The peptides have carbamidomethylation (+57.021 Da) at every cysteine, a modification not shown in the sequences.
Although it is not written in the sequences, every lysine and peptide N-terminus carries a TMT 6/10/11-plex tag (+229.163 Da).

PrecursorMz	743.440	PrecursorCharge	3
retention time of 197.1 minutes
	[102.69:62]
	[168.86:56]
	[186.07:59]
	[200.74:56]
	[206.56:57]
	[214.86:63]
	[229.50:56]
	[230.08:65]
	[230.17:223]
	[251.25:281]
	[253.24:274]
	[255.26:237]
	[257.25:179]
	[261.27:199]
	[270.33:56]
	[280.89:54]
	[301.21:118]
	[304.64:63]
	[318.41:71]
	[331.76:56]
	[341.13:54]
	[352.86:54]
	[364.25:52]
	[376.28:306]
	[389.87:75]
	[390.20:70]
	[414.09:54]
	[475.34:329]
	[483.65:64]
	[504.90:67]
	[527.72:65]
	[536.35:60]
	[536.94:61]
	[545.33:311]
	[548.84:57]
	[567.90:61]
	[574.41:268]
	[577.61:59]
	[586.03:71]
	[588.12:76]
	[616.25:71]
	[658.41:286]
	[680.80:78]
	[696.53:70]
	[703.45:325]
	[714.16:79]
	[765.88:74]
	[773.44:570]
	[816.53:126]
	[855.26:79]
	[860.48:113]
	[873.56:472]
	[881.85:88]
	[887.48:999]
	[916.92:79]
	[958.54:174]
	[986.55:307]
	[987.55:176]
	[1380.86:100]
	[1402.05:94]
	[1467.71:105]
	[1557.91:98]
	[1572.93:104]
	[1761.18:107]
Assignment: APFIDNVQQLGLEVVK 99%
Modifications: only the fixed ones
Elemental formula: C97[13C]8H172N22[15N]2O28
Calculated mass: 2227.2982 Da
Explained intensity: 51%
Cleavages seen: 12 of 15
Species: Mytilus galloprovincialis
Neutral mass: 2227.298 Da
Stretches of unproven order: P2-F3, Q8-L10
Peaks accounted for:
	[102.69:62] ?
	[168.86:56] ?
	[186.07:59] ?
	[200.74:56] ?
	[206.56:57] ?
	[214.86:63] ?
	[229.50:56] ?
	[230.08:65] int(DN)
	[230.17:223] whole tag
	[251.25:281] ?
	[253.24:274] ?
	[255.26:237] ?
	[257.25:179] ?
	[261.27:199] ?
	[270.33:56] ?
	[280.89:54] ?
	[301.21:118] b1
	[304.64:63] ?
	[318.41:71] ?
	[331.76:56] ?
	[341.13:54] ?
	[352.86:54] ?
	[364.25:52] ?
	[376.28:306] y1
	[389.87:75] ?
	[390.20:70] ?
	[414.09:54] ?
	[475.34:329] y2
	[483.65:64] ?
	[504.90:67] ?
	[527.72:65] ?
	[536.35:60] ?
	[536.94:61] ?
	[545.33:311] b3
	[548.84:57] ?
	[567.90:61] ?
	[574.41:268] y3
	[577.61:59] ?
	[586.03:71] ?
	[588.12:76] ?
	[616.25:71] ?
	[658.41:286] b4
	[680.80:78] ?
	[696.53:70] ?
	[703.45:325] y4
	[714.16:79] ?
	[765.88:74] ?
	[773.44:570] b5
	[816.53:126] y5
	[855.26:79] ?
	[860.48:113] ?
	[873.56:472] y6
	[881.85:88] ?
	[887.48:999] b6
	[916.92:79] ?
	[958.54:174] ?
	[986.55:307] b7
	[987.55:176] ?
	[1380.86:100] ?
	[1402.05:94] ?
	[1467.71:105] ?
	[1557.91:98] ?
	[1572.93:104] ?
	[1761.18:107] ?

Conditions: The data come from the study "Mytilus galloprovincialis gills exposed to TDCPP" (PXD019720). Species: Mytilus galloprovincialis. The sample: run type: fraction series; material: gills; mixed conditions: control, solvent control (acetone) and TDCPP 10 µg/L at 7 and 28 days; extract: high pH reversed-phase peptide fraction; fraction: fraction 6. The sample was digested using trypsin. Run on LTQ Orbitrap Elite.